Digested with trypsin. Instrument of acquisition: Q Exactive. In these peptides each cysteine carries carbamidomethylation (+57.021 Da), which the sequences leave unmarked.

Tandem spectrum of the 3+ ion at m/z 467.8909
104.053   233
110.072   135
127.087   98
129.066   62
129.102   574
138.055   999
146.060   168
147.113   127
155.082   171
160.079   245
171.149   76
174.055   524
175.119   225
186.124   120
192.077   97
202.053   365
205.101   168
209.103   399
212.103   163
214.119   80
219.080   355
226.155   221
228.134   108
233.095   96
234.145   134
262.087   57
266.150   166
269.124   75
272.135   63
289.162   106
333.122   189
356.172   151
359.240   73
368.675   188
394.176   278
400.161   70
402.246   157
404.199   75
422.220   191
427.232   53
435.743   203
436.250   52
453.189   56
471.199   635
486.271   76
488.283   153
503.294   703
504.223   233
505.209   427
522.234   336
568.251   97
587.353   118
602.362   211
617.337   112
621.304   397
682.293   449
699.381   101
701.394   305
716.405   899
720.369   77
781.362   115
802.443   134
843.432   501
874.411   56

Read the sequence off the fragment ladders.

The 3+ precursor ion, m/z 467.8909, has neutral mass 1400.651 Da.

y series, C-terminal end first, starting from the mass of water plus a proton (19.018):
y1 147.113: +128.095 = K
y2 234.145: +87.032 = S
y3 394.176: +160.031 = C(+57.02)
y4 522.234: +128.058 = Q
y5 621.304: +99.070 = V
y6 720.369: +99.065 = V
The whole peptide (MH+) lies 681.29 above the last y ion, matching an open gap

With a proton (1.007) as the starting point, the b ladder from the N-terminus reads:
b2 209.103: +208.096 = a gap (could be A + H, in either order)
b3 356.172: +147.069 = F
b4 471.199: +115.027 = D
b5 568.251: +97.052 = P
b6 682.293: +114.042 = N
b7 781.362: +99.069 = V

Together the steps give [208.096 Da]FDPNVVQCSK, with each open stretch written as its mass.

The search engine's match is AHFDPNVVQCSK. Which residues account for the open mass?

The gap of 208.096 is AH, calculated 208.096.
The peptide's calculated mass is 1400.651 Da.

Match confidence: 0.99
Peak assignments:
  110.072 immonium H
  129.102 y(1)-H2O
  147.113 y(1)
  209.103 b(2)
  234.145 y(2)
  356.172 b(3)
  394.176 y(3)
  400.161 internal HFD
  453.189 b(4)-H2O
  471.199 b(4)
  504.223 y(4)-H2O
  505.209 y(4)-NH3
  522.234 y(4)
  568.251 b(5)
  621.304 y(5)
  682.293 b(6)
  720.369 y(6)
  781.362 b(7)
Apparently also in the isolation window: MTNVELAR, charge 2, m/z 467.24; its peaks: y(1) 175.119, b(2) 233.095, y(3) 359.240, y(4) 488.283, y(5) 587.353, y(6) 701.394, y(7) 802.443